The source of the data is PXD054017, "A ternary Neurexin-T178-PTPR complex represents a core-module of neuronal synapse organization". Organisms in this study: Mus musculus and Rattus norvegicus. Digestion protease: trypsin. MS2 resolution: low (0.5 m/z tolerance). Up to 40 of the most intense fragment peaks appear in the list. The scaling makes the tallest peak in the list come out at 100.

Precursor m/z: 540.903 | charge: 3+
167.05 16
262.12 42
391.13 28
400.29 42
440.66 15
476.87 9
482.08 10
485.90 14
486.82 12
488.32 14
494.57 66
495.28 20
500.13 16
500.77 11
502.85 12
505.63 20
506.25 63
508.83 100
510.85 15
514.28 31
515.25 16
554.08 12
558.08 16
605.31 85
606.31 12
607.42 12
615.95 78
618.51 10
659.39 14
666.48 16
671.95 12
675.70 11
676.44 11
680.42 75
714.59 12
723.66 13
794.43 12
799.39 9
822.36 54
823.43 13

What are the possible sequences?
NRDEGSYH(+57.02)VDESR, 0.90

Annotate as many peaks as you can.
262.12 [y_2], 391.13 [y_3], 400.29 [y_6²⁺], 482.08 [y_7²⁺], 506.25 [y_4], 508.83 [b_8²⁺], 554.08 [y_9²⁺], 605.31 [y_5], 606.31 [y_5+i], 615.95 [b_10²⁺], 618.51 [y_10²⁺], 659.39 [b_6], 675.70 [y_11²⁺], 680.42 [b_11²⁺], 799.39 [y_6], 822.36 [b_7], 823.43 [b_7+i]

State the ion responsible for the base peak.
m/z 508.83 is b_8²⁺: the first 8 residues (NRDEGSYH), charge 2+.

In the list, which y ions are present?
y2, y3, y4, y5, y6, y7, y9, y10 and y11.